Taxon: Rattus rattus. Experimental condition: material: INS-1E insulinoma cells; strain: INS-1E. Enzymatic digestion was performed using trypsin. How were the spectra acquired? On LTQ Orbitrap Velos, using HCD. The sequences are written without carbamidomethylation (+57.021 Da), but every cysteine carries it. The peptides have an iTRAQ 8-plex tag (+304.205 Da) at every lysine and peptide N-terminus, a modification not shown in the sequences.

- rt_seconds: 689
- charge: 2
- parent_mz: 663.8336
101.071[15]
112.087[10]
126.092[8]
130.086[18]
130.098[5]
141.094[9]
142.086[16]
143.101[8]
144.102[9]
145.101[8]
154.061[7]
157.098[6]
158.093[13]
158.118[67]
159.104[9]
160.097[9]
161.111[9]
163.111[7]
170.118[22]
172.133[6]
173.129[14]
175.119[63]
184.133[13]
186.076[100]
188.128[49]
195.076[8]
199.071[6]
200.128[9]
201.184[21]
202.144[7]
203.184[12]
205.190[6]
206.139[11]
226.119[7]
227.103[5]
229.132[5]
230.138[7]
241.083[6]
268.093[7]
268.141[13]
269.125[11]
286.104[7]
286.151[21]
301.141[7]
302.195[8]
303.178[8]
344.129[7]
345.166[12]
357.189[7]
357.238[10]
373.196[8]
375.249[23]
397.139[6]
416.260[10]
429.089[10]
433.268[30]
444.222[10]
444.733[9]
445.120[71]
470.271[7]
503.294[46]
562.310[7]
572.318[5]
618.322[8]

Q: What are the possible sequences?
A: QEM[+15.9949]DSLQR, probability 0.99

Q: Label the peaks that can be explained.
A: imm(Q) = 101.071 | imm(R-NH3) = 112.087 | y1-NH3 = 158.093 | y1 = 175.119 | y2-NH3 = 286.151 | y2 = 303.178 | y3 = 416.260 | b1 = 433.268 | y4 = 503.294 | b2 = 562.310 | y5 = 618.322